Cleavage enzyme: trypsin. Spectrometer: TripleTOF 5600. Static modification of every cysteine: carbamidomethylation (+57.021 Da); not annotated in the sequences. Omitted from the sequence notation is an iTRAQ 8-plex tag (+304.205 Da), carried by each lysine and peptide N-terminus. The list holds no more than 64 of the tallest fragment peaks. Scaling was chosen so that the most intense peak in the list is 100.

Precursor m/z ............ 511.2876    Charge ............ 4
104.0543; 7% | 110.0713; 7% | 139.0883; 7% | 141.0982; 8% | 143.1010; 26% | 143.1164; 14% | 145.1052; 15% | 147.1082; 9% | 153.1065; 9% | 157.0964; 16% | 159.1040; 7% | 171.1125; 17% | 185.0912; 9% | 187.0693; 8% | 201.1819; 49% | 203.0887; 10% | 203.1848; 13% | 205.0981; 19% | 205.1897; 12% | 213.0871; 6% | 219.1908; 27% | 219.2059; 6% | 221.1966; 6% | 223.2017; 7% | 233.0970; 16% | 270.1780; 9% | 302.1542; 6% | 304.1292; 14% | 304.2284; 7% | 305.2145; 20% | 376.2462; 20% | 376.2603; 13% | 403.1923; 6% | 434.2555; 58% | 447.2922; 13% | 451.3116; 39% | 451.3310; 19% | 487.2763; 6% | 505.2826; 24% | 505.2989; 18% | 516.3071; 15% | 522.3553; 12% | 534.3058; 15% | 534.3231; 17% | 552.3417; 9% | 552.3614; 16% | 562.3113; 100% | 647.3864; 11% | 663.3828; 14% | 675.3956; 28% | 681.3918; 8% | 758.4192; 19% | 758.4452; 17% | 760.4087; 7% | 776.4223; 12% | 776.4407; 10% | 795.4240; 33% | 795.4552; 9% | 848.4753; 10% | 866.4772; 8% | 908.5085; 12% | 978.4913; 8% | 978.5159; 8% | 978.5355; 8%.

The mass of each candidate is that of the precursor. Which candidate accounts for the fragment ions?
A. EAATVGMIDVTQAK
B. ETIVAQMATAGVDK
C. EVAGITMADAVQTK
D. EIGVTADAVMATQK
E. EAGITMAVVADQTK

Select E (EAGITMAVVADQTK).

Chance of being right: 0.99
Peak labels: 104.05 [imm M]; 270.18 [int AVV]; 302.15 [int MAV]; 304.13 [int TMA]; 305.21 [whole tag]; 403.19 [int GITM]; 434.26 [b1]; 451.31 [y1]; 487.28 [b2-18]; 505.30 [b2]; 534.32 [a3]; 552.36 [y2]; 562.31 [b3]; 663.38 [y3-17]; 675.40 [b4]; 758.45 [b5-18]; 760.41 [y12-18^2]; 776.44 [b5]; 795.46 [y4]; 848.48 [y5-18]; 866.48 [y5]; 978.52 [b7]